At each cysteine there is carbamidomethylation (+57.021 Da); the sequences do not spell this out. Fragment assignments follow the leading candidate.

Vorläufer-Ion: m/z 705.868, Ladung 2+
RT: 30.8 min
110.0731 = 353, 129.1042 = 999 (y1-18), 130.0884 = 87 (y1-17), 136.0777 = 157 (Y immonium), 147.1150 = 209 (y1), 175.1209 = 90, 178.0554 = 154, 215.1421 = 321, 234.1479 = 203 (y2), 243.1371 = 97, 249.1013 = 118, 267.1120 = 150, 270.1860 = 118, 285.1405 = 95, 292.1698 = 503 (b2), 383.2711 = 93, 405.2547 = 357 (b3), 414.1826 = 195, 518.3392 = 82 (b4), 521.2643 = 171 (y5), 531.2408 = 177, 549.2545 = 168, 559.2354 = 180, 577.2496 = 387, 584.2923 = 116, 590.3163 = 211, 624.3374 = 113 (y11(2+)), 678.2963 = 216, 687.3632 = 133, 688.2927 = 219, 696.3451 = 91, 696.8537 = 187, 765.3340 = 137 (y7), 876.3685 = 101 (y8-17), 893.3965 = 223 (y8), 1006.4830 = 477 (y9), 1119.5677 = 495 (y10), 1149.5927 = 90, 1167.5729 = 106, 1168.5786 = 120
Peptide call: YKIIQEDGTESK
Chance of being right: 99%
Chemical formula: C61H99N15O23; Calculated mass: 1409.7038 Da; Intensity explained: 51%; Cleavages seen: 8 of 11; Taxon: Carnobacterium divergens; Observed mass: 1409.721 Da; Residues whose order the peaks leave open: E6-D7, G8-E10

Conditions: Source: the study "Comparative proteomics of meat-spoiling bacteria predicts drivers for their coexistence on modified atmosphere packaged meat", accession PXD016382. The sample: material: bacterial cells; medium: meat simulation medium; time: exponential growth phase. The protease here was trypsin. The mass spectrometer used was Q Exactive HF-X, with HCD as the fragmentation method.